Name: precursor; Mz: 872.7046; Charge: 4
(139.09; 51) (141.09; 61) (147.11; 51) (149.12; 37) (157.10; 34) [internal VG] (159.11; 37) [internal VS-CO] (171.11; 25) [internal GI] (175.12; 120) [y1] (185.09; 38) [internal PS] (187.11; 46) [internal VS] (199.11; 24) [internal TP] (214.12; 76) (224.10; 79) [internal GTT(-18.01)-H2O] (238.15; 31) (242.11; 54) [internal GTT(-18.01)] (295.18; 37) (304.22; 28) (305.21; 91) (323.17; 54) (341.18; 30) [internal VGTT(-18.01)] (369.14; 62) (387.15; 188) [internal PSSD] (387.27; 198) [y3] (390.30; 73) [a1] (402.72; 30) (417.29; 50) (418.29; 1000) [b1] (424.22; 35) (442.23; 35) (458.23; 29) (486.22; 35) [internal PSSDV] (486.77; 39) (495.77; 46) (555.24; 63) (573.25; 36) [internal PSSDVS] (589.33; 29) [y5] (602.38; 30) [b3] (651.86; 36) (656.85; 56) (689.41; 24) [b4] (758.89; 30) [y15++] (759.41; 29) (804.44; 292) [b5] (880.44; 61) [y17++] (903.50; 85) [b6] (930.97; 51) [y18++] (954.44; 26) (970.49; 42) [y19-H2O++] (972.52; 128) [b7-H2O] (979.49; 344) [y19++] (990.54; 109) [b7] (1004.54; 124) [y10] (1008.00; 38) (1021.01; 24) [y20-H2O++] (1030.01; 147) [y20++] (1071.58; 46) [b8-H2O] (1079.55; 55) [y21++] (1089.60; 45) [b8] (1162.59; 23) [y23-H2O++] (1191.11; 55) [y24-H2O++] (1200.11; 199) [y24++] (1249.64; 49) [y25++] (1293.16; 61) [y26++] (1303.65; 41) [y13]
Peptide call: (+304.21)-LPSSDVSVGTT(-18.01)VTPTGWGRPSDSASGISDVLR
Estimated probability: 40%
Not ruled out: (+304.21)-LPSSDVSVGT(-18.01)TVTPTGWGRPSDSASGISDVLR 40%
Too few site-determining ions to place the modification firmly.
Measured neutral mass: 3486.789 Da

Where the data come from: Sampled organism(s): Penaeus vannamei. Conditions of this sample: material: hepatopancreas; treatment: white spot syndrome virus infection; time: 12 h post infection. Protein cleavage by trypsin. Acquired on Q Exactive HF.